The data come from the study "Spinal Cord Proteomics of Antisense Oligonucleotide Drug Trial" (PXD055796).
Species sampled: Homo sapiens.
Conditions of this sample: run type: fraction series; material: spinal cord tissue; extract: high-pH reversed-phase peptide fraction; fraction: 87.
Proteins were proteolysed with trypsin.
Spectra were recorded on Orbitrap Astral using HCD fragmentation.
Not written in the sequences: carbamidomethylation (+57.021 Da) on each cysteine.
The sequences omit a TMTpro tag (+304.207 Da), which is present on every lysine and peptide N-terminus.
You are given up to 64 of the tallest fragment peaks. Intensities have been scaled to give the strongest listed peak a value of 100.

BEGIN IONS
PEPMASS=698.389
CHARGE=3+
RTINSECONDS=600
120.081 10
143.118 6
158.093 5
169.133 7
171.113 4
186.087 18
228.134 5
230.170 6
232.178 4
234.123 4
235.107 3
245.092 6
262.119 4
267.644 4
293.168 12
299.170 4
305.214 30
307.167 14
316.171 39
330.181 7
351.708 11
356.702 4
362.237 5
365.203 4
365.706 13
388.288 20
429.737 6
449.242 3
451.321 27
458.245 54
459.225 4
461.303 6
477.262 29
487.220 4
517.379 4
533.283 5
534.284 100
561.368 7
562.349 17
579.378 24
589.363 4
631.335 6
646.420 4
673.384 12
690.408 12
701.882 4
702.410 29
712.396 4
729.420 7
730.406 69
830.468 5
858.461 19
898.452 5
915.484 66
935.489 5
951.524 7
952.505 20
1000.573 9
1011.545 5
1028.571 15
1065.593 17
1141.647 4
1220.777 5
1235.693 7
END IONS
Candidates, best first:
* GDGPVQGIIN(-17.03)FEQK 70%
Observed mass: 2092.145 Da
Assigned peaks: imm(F) 120.081 | int(GI-CO) 143.118 | int(QG-CO) 158.093 | int(GI) 171.113 | int(QG) 186.087 | int(VQ) 228.134 | int(N(-17.03)F) 245.092 | int(QGI) 299.170 | whole tag 305.214 | b1 362.237 | y1 451.321 | b2 477.262 | int(IN(-17.03)FE) 487.220 | b3 534.284 | y2-H2O 561.368 | y2-NH3 562.349 | y2 579.378 | b4 631.335 | y3-H2O 690.408 | a5 702.410 | b5-H2O 712.396 | b5 730.406 | a6 830.468 | b6 858.461 | b7-NH3 898.452 | b7 915.484 | y5-NH3 935.489 | y5 952.505 | a8 1000.573 | b8-NH3 1011.545 | b8 1028.571 | y6 1065.593 | b9 1141.647 | y8 1235.693